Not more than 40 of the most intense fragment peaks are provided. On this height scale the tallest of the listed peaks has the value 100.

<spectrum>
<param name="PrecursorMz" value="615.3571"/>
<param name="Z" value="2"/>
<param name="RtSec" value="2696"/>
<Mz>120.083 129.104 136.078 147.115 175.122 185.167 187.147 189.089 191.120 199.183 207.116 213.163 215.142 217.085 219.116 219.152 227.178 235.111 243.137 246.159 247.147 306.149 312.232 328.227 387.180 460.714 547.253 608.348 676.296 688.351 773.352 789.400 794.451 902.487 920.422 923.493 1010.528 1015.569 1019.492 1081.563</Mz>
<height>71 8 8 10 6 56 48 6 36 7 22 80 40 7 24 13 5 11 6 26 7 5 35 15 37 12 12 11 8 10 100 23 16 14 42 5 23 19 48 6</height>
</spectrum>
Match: TILLTGAFHEK
Confidence: 99%
Chemical formula: C57H92N14O16 | Calculated monoisotopic mass: 1228.6816 Da | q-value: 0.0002 | Protein match: Nitroreductase family protein (C122C_0548, A0A9Q3XVZ4) | Position in protein: 49-59 | Neutral mass: 1228.700 Da
Labelled peaks: Imm-F 120.08; a2 187.15; b2 215.14; y7 789.40; y9 1015.57; b3 328.23; y8 902.49; y1 147.12; y6 688.35; y1-H2O 129.10
Apparently also in the isolation window: VIVFPEGEDAR/2 at m/z 616.33, with y1 175.12; b2 213.16; y2 246.16; b3 312.23; y5 547.25; y6 676.30; y7 773.35; y8 920.42; y9 1019.49

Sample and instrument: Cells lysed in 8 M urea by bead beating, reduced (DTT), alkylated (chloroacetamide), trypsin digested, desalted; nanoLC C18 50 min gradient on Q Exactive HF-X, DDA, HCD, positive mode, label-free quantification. Protease for the digest: trypsin. Acquired on Q Exactive HF-X with HCD.